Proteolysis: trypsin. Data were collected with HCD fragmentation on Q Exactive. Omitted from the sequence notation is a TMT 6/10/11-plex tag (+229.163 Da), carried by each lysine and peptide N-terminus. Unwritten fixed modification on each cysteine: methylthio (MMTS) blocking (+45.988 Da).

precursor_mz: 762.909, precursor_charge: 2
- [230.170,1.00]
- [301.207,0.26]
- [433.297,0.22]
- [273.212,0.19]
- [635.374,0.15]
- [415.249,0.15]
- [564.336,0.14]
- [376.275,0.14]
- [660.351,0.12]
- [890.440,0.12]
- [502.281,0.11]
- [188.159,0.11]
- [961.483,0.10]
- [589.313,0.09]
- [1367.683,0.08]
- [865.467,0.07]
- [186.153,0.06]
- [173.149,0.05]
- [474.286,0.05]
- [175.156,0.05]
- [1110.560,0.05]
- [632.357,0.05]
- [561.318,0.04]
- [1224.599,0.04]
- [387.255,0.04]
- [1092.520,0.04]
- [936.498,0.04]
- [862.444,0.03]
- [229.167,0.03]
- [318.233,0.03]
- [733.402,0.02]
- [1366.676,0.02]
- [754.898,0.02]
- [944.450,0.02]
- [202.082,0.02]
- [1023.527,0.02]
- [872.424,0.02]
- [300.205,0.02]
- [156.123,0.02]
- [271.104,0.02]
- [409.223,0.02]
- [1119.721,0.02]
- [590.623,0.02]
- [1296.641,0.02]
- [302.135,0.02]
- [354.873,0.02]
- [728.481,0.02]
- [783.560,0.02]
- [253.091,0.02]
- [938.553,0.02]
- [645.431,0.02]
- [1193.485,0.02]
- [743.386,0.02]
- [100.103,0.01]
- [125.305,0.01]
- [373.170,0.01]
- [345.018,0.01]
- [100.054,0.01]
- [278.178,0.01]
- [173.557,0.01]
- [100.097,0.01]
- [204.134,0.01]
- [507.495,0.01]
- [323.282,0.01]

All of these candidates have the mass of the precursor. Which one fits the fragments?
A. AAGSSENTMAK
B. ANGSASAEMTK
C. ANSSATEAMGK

ANSSATEAMGK, labeled C. b and y ions matched to peaks: 3 for A, 5 for B and 17 for C.

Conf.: very strong, 99%
Peaks accounted for:
- whole tag, 230.170
- b1, 301.207
- y2, 433.297
- a1, 273.212
- y4, 635.374
- b2, 415.249
- y3, 564.336
- y1, 376.275
- b5, 660.351
- b7, 890.440
- b3, 502.281
- b8, 961.483
- b4, 589.313
- y6, 865.467
- a3, 474.286
- y9, 1110.560
- a5, 632.357
- a4, 561.318
- y10, 1224.599
- a2, 387.255
- b9, 1092.520
- y7, 936.498
- a7, 862.444
- b8-NH3, 944.450
- int(NS), 202.082
- y8, 1023.527
- b7-H2O, 872.424
- int(ATE), 302.135
- b6-H2O, 743.386
- int(ATEA), 373.170